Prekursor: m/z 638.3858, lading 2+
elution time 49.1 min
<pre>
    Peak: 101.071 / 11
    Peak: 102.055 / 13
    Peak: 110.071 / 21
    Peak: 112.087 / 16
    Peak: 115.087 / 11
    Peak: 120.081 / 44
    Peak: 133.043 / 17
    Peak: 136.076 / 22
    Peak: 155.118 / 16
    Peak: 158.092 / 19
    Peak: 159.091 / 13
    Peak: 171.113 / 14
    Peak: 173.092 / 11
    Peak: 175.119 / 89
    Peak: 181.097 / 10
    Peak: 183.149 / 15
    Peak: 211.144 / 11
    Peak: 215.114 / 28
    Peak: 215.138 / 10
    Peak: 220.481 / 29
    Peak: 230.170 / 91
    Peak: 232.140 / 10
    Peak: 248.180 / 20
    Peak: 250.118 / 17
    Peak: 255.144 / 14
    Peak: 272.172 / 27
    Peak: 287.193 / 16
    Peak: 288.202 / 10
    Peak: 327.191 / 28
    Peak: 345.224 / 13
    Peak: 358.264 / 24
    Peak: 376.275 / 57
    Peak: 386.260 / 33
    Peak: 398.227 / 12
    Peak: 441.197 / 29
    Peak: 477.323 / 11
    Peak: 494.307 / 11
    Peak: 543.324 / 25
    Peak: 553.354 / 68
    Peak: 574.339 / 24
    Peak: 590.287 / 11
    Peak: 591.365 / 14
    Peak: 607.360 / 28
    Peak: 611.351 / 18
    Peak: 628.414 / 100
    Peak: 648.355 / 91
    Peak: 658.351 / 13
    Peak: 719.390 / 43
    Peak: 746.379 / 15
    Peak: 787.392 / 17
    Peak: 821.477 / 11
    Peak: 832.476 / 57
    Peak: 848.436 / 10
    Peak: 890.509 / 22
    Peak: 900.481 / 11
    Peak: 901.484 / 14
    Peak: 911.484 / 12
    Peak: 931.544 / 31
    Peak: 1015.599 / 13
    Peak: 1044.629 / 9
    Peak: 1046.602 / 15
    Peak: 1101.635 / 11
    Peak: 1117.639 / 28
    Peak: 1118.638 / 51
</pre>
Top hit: (tmt)-GVFDAIVLGR [confident]
Monoisotopic mass: 1274.7550 Da
Mass error: +1.6 ppm
Bond coverage: 8 of 9
Protein match: Universal stress protein (DQK91_04860, A0A6P1ZK66)
Species: Oceanidesulfovibrio marinus
Observed mass: 1274.757 Da
Stretches of unproven order: F3-D4
Fragment ions:
m/z 175.119: y1
m/z 232.140: y2
m/z 345.224: y3
m/z 628.414: y6
m/z 890.509: y8
m/z 287.193: b1
m/z 386.260: b2
m/z 648.355: b4
m/z 719.390: b5
m/z 832.476: b6
m/z 931.544: b7
m/z 1044.629: b8
m/z 158.092: y1-NH3
m/z 215.114: y2-NH3
m/z 358.264: a2
m/z 112.087: R-NH3 immonium
m/z 120.081: F immonium
m/z 230.170: whole tag

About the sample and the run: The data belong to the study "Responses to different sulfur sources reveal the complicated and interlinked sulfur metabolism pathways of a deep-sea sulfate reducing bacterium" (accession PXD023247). This one is from Oceanidesulfovibrio marinus. Protease: trypsin. Instrument = Q Exactive Plus; fragmentation = HCD.